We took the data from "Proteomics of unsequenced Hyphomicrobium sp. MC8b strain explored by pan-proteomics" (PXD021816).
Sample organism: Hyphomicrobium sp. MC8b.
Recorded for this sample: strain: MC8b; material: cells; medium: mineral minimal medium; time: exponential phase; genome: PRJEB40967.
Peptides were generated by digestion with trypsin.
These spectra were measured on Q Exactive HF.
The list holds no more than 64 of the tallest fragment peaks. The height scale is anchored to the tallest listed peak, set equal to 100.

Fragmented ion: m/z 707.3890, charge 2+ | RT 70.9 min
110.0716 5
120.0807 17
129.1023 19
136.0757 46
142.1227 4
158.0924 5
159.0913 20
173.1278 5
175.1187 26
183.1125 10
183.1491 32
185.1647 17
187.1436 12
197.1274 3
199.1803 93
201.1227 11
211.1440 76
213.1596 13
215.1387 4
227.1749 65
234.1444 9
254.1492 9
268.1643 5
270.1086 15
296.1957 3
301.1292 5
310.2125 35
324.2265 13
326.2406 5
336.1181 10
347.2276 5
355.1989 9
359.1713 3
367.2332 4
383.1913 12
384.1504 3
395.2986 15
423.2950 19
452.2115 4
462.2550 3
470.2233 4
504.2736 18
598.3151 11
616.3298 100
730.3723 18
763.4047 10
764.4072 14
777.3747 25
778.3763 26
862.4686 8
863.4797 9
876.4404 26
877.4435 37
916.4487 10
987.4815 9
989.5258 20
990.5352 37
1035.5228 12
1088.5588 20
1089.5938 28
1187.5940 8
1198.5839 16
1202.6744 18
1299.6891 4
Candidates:
* IIVTAWNPGDLSK - 0.99
Precursor mass error: -2.1 ppm; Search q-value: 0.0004; Protein match: Thymidylate synthase (thyA, A0A1I7NPR2); Residues: 128-140; Neutral mass: 1412.763 Da
Marked peaks: 234.1444 (y2), 347.2276 (y3), 462.2550 (y4), 616.3298 (y6), 730.3723 (y7), 916.4487 (y8), 987.4815 (y9), 1187.5940 (y11), 227.1749 (b2), 326.2406 (b3), 129.1023 (y1-H2O), 598.3151 (y6-H2O), 199.1803 (a2), 270.1086 (internal-PGD), 359.1713 (internal-TAW), 383.1913 (internal-PGDL), 384.1504 (internal-NPGD), 470.2233 (internal-PGDLS), 159.0913 (imm. W)